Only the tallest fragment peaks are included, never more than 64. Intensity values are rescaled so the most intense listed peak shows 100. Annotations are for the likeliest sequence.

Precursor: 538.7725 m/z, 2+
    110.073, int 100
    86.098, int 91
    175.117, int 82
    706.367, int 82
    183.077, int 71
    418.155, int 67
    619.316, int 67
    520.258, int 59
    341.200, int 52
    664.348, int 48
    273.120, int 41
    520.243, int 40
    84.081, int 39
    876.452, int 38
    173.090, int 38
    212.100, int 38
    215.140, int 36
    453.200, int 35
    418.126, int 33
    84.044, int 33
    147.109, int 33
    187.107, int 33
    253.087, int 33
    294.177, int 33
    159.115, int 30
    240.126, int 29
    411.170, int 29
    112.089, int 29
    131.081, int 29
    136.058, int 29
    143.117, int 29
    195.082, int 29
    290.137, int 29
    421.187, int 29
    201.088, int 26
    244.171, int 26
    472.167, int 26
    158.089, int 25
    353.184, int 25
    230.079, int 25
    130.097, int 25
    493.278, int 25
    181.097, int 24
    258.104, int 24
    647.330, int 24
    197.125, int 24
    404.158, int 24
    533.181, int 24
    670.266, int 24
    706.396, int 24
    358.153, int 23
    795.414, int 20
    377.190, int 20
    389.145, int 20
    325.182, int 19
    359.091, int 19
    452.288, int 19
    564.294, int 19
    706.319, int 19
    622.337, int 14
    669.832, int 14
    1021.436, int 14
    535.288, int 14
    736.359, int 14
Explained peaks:
  84.044 imm E-H2O
  86.098 imm L/I
  158.089 y1-NH3
  173.090 a2
  175.117 y1
  183.077 b2-H2O
  201.088 b2
  258.104 b3
  273.120 y2-NH3
  353.184 b4-H2O
  404.158 y3-NH3
  421.187 y3
  520.258 y4
  619.316 y5
  706.367 y6
  876.452 y8
Proposed peptide: EAGLSVVMDR
Confidence: very high, 99%
Modified residues: none
Precursor mass error: -2.5 ppm
Intensity explained: 35%
Backbone bonds with an ion: 7 of 9
Measured neutral mass: 1075.530 Da

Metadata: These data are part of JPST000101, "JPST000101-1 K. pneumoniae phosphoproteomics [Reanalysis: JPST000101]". Derived from Klebsiella pneumoniae. The sample: extract: phosphopeptide enrichment. Digestion was done with trypsin. Instrument for these spectra: TripleTOF 5600.